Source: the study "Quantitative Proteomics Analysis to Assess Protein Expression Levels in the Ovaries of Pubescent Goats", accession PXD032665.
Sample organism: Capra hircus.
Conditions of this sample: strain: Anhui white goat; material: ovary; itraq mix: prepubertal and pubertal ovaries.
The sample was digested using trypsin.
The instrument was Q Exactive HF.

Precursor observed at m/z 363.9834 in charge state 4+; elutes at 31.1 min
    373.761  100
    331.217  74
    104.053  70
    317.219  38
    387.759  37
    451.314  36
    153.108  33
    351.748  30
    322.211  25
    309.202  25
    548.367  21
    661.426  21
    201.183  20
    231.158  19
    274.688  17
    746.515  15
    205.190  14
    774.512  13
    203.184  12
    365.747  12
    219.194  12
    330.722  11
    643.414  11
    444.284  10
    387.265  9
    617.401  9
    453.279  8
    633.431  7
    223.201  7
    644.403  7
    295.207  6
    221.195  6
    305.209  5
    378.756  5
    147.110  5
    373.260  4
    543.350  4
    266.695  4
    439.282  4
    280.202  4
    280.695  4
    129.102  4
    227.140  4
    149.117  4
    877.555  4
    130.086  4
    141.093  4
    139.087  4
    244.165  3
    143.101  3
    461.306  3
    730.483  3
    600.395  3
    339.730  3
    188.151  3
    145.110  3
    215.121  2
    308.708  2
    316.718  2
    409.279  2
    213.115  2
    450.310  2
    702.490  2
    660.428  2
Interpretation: (itraq8)-RVTIMPK(itraq8)
P(correct): 99%
Chemical formula: C51[13C]14H117N17[15N]2O15S; Mass error: -4.3 ppm; Intensity explained: 48%; Bond coverage: 6 of 6; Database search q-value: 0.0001; Residues whose order the peaks leave open: none
Explained peaks: 104.053 [M immonium], 231.158 [b1^2], 274.688 [y2^2], 280.695 [b2^2], 305.209 [tag ion], 322.211 [b3-H2O^2], 331.217 [b3^2], 378.756 [b4-H2O^2], 387.759 [b4^2], 451.314 [y1], 453.279 [b5^2], 461.306 [b1], 543.350 [b2-NH3], 548.367 [y2], 633.431 [a3], 643.414 [b3-H2O], 644.403 [b3-NH3], 661.426 [b3], 746.515 [a4], 774.512 [b4]